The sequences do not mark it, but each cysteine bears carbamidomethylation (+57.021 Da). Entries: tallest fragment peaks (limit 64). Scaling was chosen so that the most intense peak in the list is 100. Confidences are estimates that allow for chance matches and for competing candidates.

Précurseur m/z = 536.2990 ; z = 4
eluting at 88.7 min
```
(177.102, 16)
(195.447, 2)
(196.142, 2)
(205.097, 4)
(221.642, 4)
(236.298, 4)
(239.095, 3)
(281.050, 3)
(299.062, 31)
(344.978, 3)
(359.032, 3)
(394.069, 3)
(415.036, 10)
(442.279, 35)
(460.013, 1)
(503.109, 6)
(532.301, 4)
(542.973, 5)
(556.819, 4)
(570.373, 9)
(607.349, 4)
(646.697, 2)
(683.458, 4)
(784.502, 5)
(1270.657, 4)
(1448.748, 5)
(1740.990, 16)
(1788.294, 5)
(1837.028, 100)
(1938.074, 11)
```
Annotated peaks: [(177.10, "a2+"), (205.10, "b2+"), (221.64, "y4++"), (442.28, "y4+"), (460.01, "y16++++"), (542.97, "y14+++"), (570.37, "y5+"), (646.70, "y17+++"), (683.46, "y6+"), (784.50, "y7+"), (1837.03, "y16+"), (1938.07, "y17+")]
First choice: GFTPLFRPDTPETLKPAVR
P(correct): 60%
Competing matches: GFTPLFRPDTPETIKPAVR - 25%
Mass alone cannot separate the I and L versions.
Measured neutral mass: 2141.167 Da

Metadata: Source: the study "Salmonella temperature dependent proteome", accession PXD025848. Sampled organism(s): Salmonella enterica subsp. enterica serovar Typhimurium str. 14028S. The sample: strain: 14028s (NCTC 12023); genotype: wild type; material: whole cell lysate; treatment: growth temperature 20 °C; medium: LB medium. Enzyme used for proteolysis: trypsin. Instrument = Q Exactive.